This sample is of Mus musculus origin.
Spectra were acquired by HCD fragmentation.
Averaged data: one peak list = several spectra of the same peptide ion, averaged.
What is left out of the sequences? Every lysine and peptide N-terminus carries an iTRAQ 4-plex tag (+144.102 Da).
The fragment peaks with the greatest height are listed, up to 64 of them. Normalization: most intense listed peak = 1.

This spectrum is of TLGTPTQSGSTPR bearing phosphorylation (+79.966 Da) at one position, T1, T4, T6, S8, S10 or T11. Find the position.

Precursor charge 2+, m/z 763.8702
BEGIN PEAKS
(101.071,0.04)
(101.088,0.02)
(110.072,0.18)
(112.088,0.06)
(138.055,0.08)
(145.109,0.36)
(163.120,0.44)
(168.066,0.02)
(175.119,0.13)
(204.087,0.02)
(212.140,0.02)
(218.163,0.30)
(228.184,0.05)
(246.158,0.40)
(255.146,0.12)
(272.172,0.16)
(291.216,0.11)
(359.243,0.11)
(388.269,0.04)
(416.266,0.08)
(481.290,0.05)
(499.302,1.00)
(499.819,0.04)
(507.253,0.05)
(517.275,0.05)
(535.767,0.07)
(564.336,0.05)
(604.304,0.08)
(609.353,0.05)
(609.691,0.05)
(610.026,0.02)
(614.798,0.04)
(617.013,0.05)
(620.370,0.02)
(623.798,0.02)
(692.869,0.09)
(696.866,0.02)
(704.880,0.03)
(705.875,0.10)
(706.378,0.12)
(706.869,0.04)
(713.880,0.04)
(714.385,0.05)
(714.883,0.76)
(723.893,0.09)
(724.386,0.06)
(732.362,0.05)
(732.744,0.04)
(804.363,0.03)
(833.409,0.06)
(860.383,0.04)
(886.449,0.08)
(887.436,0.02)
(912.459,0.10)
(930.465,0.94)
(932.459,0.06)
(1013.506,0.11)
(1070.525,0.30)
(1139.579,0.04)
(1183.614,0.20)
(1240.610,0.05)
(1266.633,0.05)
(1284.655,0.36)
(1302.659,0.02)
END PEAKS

Supporting ion data: y(8) at 833.409 and y(9) at 930.465. Fit: T4, not T6. Evidence: b(1) at 246.158, b(2) at 359.243 and b(3) at 416.266. Fits T4. Does not fit T1. The site that agrees with y(6) at 604.304, y(8) at 833.409 and y(9) at 930.465 is T4 and not S8. The location is T4: TLGT[Phospho]PTQSGSTPR.

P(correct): 99%
Explained peaks: {"immonium Q": 101.071, "immonium R-NH3": 112.088, "intact tag": 145.109, "y(1)": 175.119, "a(1)": 218.163, "b(1)": 246.158, "y(2)-NH3": 255.146, "y(2)": 272.172, "b(2)": 359.243, "a(3)": 388.269, "b(3)": 416.266, "b(4)-H3PO4": 499.302, "y(10)-H3PO4(2+)": 507.253, "y(5)": 517.275, "y(11)-H3PO4(2+)": 535.767, "y(6)": 604.304, "precursor-H3PO4(2+)": 714.883, "y(7)": 732.362, "y(8)": 833.409, "y(9)": 930.465, "y(10)-H3PO4": 1013.506, "y(11)-H3PO4": 1070.525, "y(12)-H3PO4": 1183.614}